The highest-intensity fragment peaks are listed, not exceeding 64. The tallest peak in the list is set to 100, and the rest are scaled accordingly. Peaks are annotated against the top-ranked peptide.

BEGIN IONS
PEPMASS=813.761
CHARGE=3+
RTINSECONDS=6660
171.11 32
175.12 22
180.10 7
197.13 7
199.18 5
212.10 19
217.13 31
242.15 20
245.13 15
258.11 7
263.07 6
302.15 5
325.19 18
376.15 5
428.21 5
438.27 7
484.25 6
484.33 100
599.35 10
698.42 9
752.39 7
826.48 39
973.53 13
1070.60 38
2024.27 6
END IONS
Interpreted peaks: 175.12 is y1 +R, 484.33 is y4 +PIV, 599.35 is y5 +D, 698.42 is y6 +V, 826.48 is y8 +GA, 973.53 is y9 +F, 1070.60 is y10 +P, 171.11 is b2 +GL, 242.15 is b3 +A, 428.21 is b5 +AD, 752.39 is b8 +PNI, 212.10 is internal-PN, 217.13 is internal-PF-28, 245.13 is internal-PF, 258.11 is internal-AAD, 263.07 is internal-M[+15.9949]D, 302.15 is internal-PFG, 325.19 is internal-PNI, 376.15 is internal-LM[+15.9949]D, 438.27 is internal-PNIL
Hits:
1) GLAADPNILLM[+15.9949]DEPFGAVDPIVR	99%
Modified residues: oxidation on M11 | Elemental formula: C109H175N27O34S | Monoisotopic mass: 2438.2515 Da | Matched intensity: 93% | Backbone bonds with an ion: 11 of 22 | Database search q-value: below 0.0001

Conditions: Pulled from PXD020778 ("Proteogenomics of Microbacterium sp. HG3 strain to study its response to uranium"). Source species: Microbacterium sp. Sample conditions: strain: HG3. Peptides were generated by digestion with trypsin. The data come from Q Exactive HF.